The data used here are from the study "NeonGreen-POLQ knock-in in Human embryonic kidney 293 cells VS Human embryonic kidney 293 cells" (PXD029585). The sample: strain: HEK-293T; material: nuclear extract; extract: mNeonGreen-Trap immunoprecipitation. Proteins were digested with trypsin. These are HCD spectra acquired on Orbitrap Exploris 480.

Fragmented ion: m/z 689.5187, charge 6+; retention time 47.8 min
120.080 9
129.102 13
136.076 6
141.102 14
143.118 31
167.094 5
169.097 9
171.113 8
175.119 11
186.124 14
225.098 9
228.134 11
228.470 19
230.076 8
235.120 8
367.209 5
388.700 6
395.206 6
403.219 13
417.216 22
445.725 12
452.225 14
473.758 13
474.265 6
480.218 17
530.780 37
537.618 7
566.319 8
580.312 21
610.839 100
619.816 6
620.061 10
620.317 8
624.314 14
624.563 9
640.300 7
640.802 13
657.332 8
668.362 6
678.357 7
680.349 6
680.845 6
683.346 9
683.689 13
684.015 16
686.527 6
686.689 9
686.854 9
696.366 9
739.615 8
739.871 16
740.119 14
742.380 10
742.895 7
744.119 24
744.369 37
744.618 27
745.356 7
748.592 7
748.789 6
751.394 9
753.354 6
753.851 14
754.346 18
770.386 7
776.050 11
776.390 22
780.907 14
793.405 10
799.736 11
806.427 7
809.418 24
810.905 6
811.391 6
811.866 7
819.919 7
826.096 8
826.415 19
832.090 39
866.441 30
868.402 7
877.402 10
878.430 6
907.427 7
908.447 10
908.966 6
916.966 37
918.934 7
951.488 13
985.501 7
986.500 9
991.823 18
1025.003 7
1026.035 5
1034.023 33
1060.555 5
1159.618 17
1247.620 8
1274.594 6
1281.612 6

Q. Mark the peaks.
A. 120.080 imm(F), 141.102 int(PA-CO), 143.118 a2, 169.097 int(PA), 171.113 b2, 175.119 y1, 225.098 int(SH), 228.134 int(LN), 235.120 int(HP), 367.209 a4, 395.206 b4, 417.216 b8^2, 473.758 b9^2, 480.218 int(PSTGH), 530.780 b10^2, 580.312 b11^2, 610.839 y11^2, 657.332 y18^3, 668.362 y12^2, 678.357 b7-H2O, 686.689 p-NH3^6, 686.854 p-NH3^6 isotope, 696.366 b7, 742.380 y21^3, 751.394 b15^2, 776.050 y22^3, 776.390 y22^3 isotope, 780.907 y14^2, 799.736 y23^3, 809.418 y15^2, 810.905 b16-H2O^2, 819.919 b16^2, 832.090 y24^3, 866.441 y16^2, 908.447 y17-NH3^2, 916.966 y17^2, 951.488 y9, 985.501 y18^2, 991.823 y29^3, 1025.003 b21-NH3^2, 1034.023 y19^2, 1060.555 b10, 1159.618 b11, 1247.620 y24^2

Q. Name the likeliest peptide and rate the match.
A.
1) GLSHSLTHLNVPSTGHPATSAPHTNGPQDLRPSTSGVTFR 99%